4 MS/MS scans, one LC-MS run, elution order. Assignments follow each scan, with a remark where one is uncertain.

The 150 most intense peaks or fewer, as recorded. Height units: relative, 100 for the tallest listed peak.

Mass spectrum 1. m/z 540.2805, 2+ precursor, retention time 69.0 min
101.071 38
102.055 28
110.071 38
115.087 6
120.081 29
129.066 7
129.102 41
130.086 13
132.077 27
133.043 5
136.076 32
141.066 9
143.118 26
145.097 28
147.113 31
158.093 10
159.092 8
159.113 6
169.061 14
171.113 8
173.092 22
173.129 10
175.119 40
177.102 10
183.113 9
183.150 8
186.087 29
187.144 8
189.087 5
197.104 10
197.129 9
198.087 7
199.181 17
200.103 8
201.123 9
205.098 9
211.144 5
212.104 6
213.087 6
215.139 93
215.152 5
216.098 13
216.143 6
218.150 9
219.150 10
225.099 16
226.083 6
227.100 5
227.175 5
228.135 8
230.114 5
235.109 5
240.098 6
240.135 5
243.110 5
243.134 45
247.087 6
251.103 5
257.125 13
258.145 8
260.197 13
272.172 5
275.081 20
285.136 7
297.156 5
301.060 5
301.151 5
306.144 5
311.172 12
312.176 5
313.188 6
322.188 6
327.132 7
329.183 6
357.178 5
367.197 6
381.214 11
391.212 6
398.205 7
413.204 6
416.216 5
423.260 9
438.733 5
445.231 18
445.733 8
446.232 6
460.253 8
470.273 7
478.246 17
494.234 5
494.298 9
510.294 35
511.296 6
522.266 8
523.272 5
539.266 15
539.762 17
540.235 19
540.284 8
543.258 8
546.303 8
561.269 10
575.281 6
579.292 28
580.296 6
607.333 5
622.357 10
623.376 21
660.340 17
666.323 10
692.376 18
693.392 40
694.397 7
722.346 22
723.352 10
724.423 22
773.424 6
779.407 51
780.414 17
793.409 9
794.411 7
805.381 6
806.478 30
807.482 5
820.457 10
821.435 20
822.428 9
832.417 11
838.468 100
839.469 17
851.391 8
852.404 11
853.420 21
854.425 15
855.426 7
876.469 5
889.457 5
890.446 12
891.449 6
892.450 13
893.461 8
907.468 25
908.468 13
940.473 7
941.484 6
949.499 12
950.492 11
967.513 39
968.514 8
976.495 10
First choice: unknown

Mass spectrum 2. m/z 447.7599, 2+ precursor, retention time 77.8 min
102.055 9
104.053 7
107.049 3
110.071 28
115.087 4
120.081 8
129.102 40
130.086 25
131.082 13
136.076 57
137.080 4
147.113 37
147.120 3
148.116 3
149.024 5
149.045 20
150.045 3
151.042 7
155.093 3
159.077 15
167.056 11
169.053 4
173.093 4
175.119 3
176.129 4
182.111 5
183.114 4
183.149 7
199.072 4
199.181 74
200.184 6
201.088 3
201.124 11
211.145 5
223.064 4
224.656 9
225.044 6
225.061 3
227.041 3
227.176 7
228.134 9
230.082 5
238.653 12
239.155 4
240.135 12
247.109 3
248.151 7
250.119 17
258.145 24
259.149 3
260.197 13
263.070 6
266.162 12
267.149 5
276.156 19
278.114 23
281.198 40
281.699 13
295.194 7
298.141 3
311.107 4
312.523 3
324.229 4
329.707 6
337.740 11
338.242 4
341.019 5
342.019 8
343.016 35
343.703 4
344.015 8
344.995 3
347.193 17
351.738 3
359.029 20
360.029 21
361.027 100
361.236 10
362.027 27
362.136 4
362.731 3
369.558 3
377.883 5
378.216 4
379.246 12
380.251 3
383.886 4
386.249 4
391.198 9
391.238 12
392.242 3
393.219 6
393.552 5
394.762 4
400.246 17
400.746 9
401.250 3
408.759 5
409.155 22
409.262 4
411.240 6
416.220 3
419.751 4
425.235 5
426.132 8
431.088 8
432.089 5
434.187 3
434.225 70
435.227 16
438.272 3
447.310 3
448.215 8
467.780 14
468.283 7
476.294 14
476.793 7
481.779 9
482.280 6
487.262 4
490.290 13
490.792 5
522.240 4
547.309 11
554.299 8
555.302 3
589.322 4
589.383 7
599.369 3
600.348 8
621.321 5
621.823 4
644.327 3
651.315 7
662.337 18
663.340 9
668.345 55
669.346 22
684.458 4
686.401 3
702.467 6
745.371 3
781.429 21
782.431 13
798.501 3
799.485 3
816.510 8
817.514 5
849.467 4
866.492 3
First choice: LINYMLK [95%]
Fragment ions:
* 147.11 = y1
* 260.20 = y2
* 391.24 = y3
* 554.30 = y4
* 668.35 = y5
* 781.43 = y6
* 227.18 = b2
* 129.10 = y1-H2O
* 130.09 = y1-NH3
* 651.32 = y5-NH3
* 199.18 = a2
* 391.20 = internal INY
* 409.16 = internal NYM
* 522.24 = internal INYM
* 104.05 = immonium M
* 136.08 = immonium Y
* 137.08 = immonium Y iso1
* 148.12 = y1 iso1
* 200.18 = a2 iso1
* 392.24 = y3 iso1
* 555.30 = y4 iso1
* 669.35 = y5 iso1
* 782.43 = y6 iso1

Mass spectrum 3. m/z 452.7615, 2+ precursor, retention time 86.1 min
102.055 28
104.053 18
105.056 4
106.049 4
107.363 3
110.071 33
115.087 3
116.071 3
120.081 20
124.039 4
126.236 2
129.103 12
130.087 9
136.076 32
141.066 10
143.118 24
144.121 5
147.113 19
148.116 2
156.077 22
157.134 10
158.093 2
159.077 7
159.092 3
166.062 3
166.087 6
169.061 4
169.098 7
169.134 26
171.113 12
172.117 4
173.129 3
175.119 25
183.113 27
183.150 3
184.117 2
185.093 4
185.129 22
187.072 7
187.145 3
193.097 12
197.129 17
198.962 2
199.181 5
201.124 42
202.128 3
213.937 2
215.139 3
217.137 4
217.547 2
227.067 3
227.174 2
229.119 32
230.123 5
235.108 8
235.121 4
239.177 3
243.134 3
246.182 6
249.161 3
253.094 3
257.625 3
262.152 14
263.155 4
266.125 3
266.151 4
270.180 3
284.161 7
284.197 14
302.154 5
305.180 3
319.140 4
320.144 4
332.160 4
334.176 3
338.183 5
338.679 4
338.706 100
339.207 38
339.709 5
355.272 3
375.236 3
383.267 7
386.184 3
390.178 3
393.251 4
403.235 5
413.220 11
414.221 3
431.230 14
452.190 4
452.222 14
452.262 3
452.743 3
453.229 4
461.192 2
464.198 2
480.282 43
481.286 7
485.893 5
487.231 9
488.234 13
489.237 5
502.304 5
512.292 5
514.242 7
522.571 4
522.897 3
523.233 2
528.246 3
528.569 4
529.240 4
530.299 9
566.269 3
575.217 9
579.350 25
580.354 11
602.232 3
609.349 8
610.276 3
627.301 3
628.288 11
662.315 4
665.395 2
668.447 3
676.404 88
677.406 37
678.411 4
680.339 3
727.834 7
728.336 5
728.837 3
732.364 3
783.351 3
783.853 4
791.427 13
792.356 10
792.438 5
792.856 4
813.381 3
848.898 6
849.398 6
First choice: unidentified

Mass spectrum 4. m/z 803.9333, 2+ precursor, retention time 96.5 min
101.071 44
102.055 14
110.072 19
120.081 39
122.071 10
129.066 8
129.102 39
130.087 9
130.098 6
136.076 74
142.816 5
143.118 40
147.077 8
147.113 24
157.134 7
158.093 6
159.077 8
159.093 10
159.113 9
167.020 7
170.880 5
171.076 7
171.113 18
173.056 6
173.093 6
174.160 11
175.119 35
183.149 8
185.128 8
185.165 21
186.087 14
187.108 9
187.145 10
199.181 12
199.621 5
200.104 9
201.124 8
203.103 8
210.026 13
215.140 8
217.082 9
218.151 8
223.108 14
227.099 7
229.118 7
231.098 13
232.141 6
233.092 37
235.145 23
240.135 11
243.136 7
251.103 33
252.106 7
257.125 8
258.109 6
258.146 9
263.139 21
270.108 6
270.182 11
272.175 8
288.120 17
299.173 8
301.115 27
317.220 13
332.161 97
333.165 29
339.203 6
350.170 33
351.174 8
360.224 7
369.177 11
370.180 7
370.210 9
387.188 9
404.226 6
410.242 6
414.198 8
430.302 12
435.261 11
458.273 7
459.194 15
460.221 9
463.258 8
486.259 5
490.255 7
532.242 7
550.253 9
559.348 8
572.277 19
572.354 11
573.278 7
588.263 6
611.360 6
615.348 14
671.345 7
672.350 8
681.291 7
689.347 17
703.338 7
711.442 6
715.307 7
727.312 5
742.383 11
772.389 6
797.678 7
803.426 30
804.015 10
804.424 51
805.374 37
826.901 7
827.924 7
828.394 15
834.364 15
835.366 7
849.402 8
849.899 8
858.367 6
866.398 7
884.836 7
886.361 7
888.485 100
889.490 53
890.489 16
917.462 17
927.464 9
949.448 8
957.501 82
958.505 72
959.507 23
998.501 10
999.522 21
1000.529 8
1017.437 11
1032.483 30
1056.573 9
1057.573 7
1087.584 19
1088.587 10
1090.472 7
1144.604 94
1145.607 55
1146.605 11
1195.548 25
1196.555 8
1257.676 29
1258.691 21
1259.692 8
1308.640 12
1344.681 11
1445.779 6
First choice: YSVIGAQPTMEIVAK [99%]
Fragment ions:
* 147.11 = y1
* 218.15 = y2
* 317.22 = y3
* 430.30 = y4
* 559.35 = y5
* 888.49 = y8
* 1087.58 = y10
* 1144.60 = y11
* 1257.68 = y12
* 251.10 = b2
* 350.17 = b3
* 463.26 = b4
* 917.46 = b9
* 129.10 = y1-H2O
* 130.09 = y1-NH3
* 201.12 = y2-NH3
* 999.52 = y9-NH3
* 233.09 = b2-H2O
* 332.16 = b3-H2O
* 223.11 = a2
* 435.26 = a4
* 257.13 = internal GAQ
* 270.18 = internal VIG
* 370.21 = internal IGAQ
* 459.19 = internal PTME
* 572.28 = internal PTMEI
* 671.35 = internal PTMEIV
* 101.07 = immonium Q
* 102.06 = immonium E
* 136.08 = immonium Y
* 252.11 = b2 iso1
* 333.17 = b3-H2O iso1
* 351.17 = b3 iso1
* 573.28 = internal PTMEI iso1
* 889.49 = y8 iso1
* 890.49 = y8 iso2
* 1000.53 = y9-NH3 iso1
* 1088.59 = y10 iso1
* 1145.61 = y11 iso1
* 1146.61 = y11 iso2

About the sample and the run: Recorded for this sample: organism: Phelipanche ramosa; material: seeds. The peptides come from proteins digested with trypsin. Setup: Orbitrap Exploris 240, HCD.